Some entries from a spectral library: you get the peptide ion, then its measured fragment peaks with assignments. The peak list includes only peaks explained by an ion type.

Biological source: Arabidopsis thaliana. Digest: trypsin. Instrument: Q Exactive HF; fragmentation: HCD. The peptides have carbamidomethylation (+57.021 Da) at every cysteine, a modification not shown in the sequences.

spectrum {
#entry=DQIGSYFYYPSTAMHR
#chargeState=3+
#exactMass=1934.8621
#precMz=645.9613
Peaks
120.081 [104] = imm F
136.076 [667] = imm Y
173.093 [38] = int TA
175.119 [70] = y1
216.098 [56] = a2
226.082 [101] = b2-H2O
227.066 [170] = b2-NH3
244.093 [879] = b2
251.103 [27] = int SY
258.144 [28] = int IGS
283.144 [89] = int YF-CO
290.114 [126] = int GSY-H2O
308.124 [91] = int GSY
311.139 [120] = int YF
312.179 [28] = y2
357.176 [60] = b3
380.160 [32] = int SYF-H2O
398.171 [47] = int SYF
400.198 [157] = y7^2
443.220 [39] = y3
455.192 [69] = int GSYF
474.202 [59] = int YFY
481.731 [56] = y8^2
514.255 [58] = y4
615.301 [62] = y5
702.334 [118] = y6
753.326 [24] = y12-NH3^2
781.373 [38] = y7-H2O
790.355 [23] = y13^2
799.388 [1000] = y7
811.362 [34] = b7
962.452 [300] = y8
1125.514 [199] = y9
1272.581 [60] = y10
}
Confidence: 99%